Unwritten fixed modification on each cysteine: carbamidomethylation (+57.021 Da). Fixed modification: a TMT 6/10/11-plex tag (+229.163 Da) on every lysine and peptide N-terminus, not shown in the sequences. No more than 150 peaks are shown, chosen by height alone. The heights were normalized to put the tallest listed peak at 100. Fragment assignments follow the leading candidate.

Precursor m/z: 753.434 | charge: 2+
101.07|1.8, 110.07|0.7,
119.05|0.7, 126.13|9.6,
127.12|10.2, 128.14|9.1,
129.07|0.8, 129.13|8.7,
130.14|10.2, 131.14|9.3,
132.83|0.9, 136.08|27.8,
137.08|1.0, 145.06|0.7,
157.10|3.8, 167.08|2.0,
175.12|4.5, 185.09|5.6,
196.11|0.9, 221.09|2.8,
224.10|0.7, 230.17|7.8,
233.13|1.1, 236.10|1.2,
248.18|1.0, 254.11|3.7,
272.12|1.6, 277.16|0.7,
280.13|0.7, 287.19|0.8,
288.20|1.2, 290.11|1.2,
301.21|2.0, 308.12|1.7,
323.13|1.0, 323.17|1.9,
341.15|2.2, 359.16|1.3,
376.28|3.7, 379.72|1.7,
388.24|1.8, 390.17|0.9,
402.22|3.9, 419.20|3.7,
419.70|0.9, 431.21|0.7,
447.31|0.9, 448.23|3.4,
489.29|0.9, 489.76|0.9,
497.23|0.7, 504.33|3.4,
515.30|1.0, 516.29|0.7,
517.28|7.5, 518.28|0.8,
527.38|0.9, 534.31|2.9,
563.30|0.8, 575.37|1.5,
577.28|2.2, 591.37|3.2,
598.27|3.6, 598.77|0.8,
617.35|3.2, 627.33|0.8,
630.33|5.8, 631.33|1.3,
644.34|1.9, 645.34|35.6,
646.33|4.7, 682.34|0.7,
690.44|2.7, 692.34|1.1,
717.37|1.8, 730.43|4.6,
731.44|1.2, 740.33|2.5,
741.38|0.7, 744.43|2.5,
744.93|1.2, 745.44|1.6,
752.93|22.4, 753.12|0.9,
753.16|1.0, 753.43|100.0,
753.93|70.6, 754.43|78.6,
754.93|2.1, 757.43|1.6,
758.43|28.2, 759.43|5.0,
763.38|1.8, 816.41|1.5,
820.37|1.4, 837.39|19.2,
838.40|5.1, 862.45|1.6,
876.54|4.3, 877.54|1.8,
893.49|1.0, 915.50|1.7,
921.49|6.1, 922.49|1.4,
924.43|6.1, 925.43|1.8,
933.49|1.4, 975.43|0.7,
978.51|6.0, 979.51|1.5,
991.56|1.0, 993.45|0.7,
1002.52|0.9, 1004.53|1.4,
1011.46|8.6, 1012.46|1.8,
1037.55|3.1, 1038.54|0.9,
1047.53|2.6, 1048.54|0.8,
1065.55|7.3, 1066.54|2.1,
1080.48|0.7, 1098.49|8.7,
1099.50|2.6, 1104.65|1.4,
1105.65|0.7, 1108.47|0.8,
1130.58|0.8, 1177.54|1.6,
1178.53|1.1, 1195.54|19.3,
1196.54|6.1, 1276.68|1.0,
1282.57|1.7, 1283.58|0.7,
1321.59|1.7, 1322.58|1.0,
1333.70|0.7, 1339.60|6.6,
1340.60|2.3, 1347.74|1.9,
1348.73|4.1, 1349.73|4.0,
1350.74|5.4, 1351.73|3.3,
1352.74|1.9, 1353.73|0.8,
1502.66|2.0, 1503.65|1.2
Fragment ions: y1 +K 376.28, y2 +A 447.31, y3 +G 504.33, y4 +S 591.37, y5 +V 690.44, y7 +SV 876.54, y8 +D 991.56, y9 +I 1104.65, b1 +G 287.19, b2 +D 402.22, b3 +I 515.30, b4 +D 630.33, b5 +S 717.37, b7 +VV 915.50, b8 +S 1002.52, b10 +GA 1130.58, precursor-H2O++ 744.43, precursor++ 753.43, tag ion 230.17, tag reporter 126.13, tag reporter 127.12, tag reporter 128.14, tag reporter 129.13, tag reporter 130.14, tag reporter 131.14, b4 isotope 631.33, precursor-H2O++ isotope 744.93, precursor-H2O++ 2nd isotope 745.44, precursor++ isotope 753.93, precursor++ 2nd isotope 754.43, precursor++ 3rd isotope 754.93, y7 isotope 877.54, y9 isotope 1105.65
Shortlist:
1. GDIDSVVSGAK (confidence 0.90)
Modifications: only the fixed ones
Molecular formula: C59[13C]8H114N14[15N]2O22
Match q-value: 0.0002
Protein match: Laminin subunit alpha 3 (Lama3, A0A1B0GWM3)
Taxon: Rattus norvegicus
Order taken from the database: none
Probable co-eluting peptide: ASEQIYGSPSSSPYECLR, 3+, precursor 754.03. Ions: y1 175.12, y2 288.20, b2 388.24, y3 448.23, b3 517.28, y4 577.28, b4 645.34, b5 758.43, y6 837.39, b6 921.49, y7 924.43, b7 978.51, y8 1011.46, b8 1065.55, y9 1098.49, y10 1195.54, y11 1282.57, y12 1339.60, y13 1502.66

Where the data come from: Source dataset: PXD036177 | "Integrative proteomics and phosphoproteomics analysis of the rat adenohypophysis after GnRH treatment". Species of origin: Rattus norvegicus. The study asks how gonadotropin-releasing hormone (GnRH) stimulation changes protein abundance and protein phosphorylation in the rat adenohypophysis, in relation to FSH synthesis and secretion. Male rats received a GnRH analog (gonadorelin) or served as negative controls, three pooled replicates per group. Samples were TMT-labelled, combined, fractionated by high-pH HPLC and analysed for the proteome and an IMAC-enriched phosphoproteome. The sample: material: adenohypophysis; multiplexed conditions: negative control and GnRH (gonadorelin) treated. Protease for the digest: trypsin. Acquired on Q Exactive HF with HCD.